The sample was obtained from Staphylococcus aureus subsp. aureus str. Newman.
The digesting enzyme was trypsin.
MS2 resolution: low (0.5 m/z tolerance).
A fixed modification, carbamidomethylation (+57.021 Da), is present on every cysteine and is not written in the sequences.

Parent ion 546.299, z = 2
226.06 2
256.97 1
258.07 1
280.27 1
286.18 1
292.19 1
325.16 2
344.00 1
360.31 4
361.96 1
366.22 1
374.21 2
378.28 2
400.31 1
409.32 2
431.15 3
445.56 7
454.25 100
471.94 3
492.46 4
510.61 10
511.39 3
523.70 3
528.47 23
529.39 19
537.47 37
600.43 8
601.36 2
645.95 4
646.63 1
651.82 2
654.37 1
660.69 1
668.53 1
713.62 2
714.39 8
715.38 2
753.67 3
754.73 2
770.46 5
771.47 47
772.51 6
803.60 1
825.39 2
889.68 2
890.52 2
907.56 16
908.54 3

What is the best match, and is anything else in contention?
AIK(+8.01)GNAEQSR(+10.01)
Reliability: confident

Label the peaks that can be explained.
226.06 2 ?
256.97 1 ?
258.07 1 ?
280.27 1 ?
286.18 1 ?
292.19 1 ?
325.16 2 ?
344.00 1 ?
360.31 4 b4-H2O
361.96 1 ?
366.22 1 ?
374.21 2 ?
378.28 2 b4
400.31 1 ?
409.32 2 ?
431.15 3 ?
445.56 7 ?
454.25 100 y8(2+) or b9(2+)
471.94 3 ?
492.46 4 b5
510.61 10 ?
511.39 3 ?
523.70 3 ?
528.47 23 ?
529.39 19 y4
537.47 37 p-H2O(2+)
600.43 8 y5
601.36 2 y5+i
645.95 4 ?
646.63 1 ?
651.82 2 ?
654.37 1 ?
660.69 1 ?
668.53 1 ?
713.62 2 ?
714.39 8 y6
715.38 2 y6+i
753.67 3 ?
754.73 2 ?
770.46 5 ?
771.47 47 y7
772.51 6 y7+i
803.60 1 ?
825.39 2 ?
889.68 2 ?
890.52 2 ?
907.56 16 y8 or b9
908.54 3 ?

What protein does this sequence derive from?
Amino acid ABC transporter, amino acid-binding protein (NWMN_2313, A0A0H3KAB2), residues 204 to 213.

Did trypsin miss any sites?
Missed cleavages: none.

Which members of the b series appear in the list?
b4 and b5.

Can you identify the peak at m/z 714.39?
m/z 714.39 is labelled y6, which refers to the last 6 residues (NAEQSR), charge 1+.